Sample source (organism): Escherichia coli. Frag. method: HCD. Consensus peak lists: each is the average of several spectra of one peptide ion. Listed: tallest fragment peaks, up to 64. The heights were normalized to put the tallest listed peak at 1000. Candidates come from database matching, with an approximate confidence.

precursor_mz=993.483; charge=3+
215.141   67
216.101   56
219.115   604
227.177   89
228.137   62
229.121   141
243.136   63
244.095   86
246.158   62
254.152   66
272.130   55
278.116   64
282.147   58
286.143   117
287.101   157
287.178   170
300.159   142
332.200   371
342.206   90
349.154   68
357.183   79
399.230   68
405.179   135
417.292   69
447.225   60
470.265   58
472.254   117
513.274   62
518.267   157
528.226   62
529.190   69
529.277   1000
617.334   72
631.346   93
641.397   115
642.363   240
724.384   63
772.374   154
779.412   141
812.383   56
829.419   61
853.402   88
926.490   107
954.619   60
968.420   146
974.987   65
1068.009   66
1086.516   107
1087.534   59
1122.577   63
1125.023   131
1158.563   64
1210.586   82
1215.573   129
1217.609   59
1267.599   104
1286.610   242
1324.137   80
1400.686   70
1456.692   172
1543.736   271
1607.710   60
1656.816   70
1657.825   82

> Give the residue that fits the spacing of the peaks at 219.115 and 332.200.
Here the gap is 113.085, a match for leucine or isoleucine (L/I) with its residue mass of 113.084.

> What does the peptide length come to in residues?
26 residues.

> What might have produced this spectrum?
FAIIDAVNGEEYLSGLAEC(cam)FHLPE(cam)AR
How sure: 0.95
Runners-up: none

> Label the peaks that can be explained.
b2+ at 219.115; internal II at 227.177; internal ID at 229.121; y2+ at 246.158; internal DAV at 286.143; internal IDA at 300.159; b3+ at 332.200; internal IID at 342.206; internal IDAV at 399.230; y4+ at 529.277; b6+ at 631.346; y5+ at 642.363; y13++ at 772.374; y6+ at 779.412; y7+ at 926.490; y16++ at 974.987; y18++ at 1068.009; y8+ at 1086.516; y8+ isotope at 1087.534; y19++ at 1125.023; y9+ at 1215.573; y22++ at 1267.599; y10+ at 1286.610; y23++ at 1324.137; y12+ at 1456.692; y13+ at 1543.736; y14+ at 1656.816; y14+ isotope at 1657.825

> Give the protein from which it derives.
Acetate kinase (ackA, P0A6A3), residues 18 to 43.

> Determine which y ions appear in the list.
y2, y4, y5, y6, y7, y8, y9, y10, y12, y13, y14, y16, y18, y19, y22 and y23.

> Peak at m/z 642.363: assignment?
mz=642.363; ion=y5+; description=the last 5 residues (LPEAR), charge 1+